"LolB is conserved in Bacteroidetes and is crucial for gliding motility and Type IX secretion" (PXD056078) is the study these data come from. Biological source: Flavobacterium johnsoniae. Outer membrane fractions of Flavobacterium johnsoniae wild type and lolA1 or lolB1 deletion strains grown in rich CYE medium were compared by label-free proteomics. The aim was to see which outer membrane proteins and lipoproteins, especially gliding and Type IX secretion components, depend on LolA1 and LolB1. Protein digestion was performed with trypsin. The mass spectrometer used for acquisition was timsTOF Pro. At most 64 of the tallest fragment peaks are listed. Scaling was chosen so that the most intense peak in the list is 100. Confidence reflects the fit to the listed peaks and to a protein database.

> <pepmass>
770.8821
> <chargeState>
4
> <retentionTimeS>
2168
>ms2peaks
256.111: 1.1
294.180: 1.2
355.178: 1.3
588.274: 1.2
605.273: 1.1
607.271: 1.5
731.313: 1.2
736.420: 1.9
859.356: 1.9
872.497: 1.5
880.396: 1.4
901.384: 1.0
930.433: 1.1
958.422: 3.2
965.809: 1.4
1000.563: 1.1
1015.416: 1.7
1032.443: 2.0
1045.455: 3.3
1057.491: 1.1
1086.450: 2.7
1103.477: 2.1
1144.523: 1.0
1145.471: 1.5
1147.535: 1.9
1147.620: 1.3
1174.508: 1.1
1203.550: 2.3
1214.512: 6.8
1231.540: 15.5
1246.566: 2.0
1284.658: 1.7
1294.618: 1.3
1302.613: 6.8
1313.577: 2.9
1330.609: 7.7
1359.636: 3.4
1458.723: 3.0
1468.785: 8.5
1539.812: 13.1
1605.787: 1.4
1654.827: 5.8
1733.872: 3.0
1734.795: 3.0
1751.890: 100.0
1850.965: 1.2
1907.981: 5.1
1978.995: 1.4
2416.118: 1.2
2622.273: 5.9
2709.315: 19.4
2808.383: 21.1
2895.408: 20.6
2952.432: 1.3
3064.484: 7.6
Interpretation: W(+15.99)AVSGDRQDAAGVPDAPSHFQHTAGLVFK
How sure: doubtful, 35%
Explained peaks: 1751.890 y16, 1539.812 y14, 1468.785 y13, 1302.613 y25-NH3++, 1654.827 y15, 1907.981 y18, 958.422 b19-H2O++, 1733.872 y16-H2O, 1458.723 b28-H2O++, 872.497 y8, 607.271 b12-NH3++, 1978.995 y19, 1147.620 y10, 355.178 b3-H2O, 1850.965 y17, 294.180 y2, 605.273 int. PDAPSH, 256.111 b2-H2O, 1000.563 y9